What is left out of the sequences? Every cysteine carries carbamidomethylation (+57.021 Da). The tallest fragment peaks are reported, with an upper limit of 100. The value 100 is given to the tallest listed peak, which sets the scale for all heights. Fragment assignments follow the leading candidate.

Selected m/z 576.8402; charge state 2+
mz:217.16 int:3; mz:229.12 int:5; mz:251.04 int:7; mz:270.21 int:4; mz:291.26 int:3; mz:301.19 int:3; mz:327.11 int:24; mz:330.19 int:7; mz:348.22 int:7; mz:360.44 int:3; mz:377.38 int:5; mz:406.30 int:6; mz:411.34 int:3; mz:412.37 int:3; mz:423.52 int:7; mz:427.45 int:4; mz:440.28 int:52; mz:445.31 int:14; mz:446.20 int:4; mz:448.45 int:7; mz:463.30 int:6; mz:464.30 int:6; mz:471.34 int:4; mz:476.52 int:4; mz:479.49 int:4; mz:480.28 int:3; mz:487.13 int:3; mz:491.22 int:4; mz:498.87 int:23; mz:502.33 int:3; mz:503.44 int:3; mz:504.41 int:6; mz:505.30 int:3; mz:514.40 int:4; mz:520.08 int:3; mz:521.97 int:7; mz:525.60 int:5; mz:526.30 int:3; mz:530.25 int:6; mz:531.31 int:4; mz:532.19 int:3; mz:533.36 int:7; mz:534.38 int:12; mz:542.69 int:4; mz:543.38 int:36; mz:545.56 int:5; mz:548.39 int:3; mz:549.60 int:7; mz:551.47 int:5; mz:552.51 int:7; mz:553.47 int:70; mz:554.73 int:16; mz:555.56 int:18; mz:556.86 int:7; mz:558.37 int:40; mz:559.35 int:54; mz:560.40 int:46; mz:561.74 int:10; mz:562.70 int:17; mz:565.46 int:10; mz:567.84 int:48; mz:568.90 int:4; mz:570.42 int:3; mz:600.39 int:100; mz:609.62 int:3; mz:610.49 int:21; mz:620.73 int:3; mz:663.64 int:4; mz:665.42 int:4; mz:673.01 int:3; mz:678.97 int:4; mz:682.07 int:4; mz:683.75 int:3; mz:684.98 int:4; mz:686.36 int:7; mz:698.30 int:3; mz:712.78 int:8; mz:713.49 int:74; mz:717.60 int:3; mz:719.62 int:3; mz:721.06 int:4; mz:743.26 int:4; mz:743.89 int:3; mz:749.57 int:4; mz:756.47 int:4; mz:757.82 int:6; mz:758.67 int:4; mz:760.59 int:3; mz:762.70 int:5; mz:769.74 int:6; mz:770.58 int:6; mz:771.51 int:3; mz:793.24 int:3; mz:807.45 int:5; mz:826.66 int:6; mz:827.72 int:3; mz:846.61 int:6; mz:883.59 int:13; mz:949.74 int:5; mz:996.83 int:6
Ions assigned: y(6) 543.38, y(7) 600.39, y(8) 713.49, y(10) 883.59, y(11)^2+ 498.87, b(2) 270.21, b(3) 327.11, b(4) 440.28, b(5) 553.47, b(6) 610.49, y(6)-NH3 526.30, a(4) 412.37, precursor-H2O^2+ 567.84
Interpretation: (carb)-LIGIIGPNGAGK
Match confidence: fairly confident
PTMs: carbamylation on the N-terminus
Bonds covered: 6 of 11
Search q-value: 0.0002
Taxon: Bacillus subtilis
Neutral mass: 1151.666 Da

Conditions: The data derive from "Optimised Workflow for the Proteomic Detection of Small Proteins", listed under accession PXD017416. Sample: Bacillus subtilis subsp. subtilis str. 168. Sample details: strain: 168 trp+; material: cells; extract: Lys-C digest; method: LTQ Orbitrap Elite, CID. Acquired with CID fragmentation. Low-resolution MS/MS; allow 0.5 m/z on fragment masses.